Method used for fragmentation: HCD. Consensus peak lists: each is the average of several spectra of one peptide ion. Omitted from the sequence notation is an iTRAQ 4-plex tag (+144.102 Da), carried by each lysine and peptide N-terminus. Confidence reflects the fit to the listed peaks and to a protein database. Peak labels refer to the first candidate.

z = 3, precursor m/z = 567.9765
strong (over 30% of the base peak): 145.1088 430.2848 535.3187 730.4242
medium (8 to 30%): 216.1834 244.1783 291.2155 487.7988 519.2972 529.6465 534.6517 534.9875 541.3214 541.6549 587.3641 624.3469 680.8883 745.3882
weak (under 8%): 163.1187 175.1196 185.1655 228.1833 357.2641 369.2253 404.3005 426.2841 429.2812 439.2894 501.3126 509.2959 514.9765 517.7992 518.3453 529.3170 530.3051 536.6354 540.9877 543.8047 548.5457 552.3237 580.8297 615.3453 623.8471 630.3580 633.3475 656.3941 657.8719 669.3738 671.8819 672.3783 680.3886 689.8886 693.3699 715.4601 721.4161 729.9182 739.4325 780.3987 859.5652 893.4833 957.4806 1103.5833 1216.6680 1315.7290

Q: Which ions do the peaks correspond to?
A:
| m/z | ion |
|---|---|
| 291.2155 | y1 |
| 404.3005 | y2 |
| 518.3453 | y3 |
| 244.1783 | b1 |
| 357.2641 | b2 |
| 501.3126 | b4 |
| 630.3580 | b5 |
| 745.3882 | b6 |
| 509.2959 | b7++ |
| 587.3641 | y4-H3PO4 |
| 859.5652 | y5-H3PO4 |
| 430.2848 | y5-H3PO4++ |
| 487.7988 | y6-H3PO4++ |
| 552.3237 | y7-H3PO4++ |
| 580.8297 | y8-H3PO4++ |
| 624.3469 | y9-H3PO4++ |
| 680.8883 | y10-H3PO4++ |
| 426.2841 | b3-H2O |
| 543.8047 | b8-H3PO4++ |
| 216.1834 | a1 |
| 535.3187 | prec-H3PO4+++ |
| 145.1088 | tag ion |

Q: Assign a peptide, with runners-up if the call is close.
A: VLSGEDKS[Phospho]NIK
ID confidence: high
Competing matches: nothing close

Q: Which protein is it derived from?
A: Hemoglobin subunit alpha (Hba, P01942), residues 2 to 12.

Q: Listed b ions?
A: b1, b2, b4, b5, b6 and b7.

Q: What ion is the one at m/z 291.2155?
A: You are looking at y1 at m/z 291.2155, which corresponds to the last residue (K), charge 1+.

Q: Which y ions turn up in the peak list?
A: y1, y2 and y3.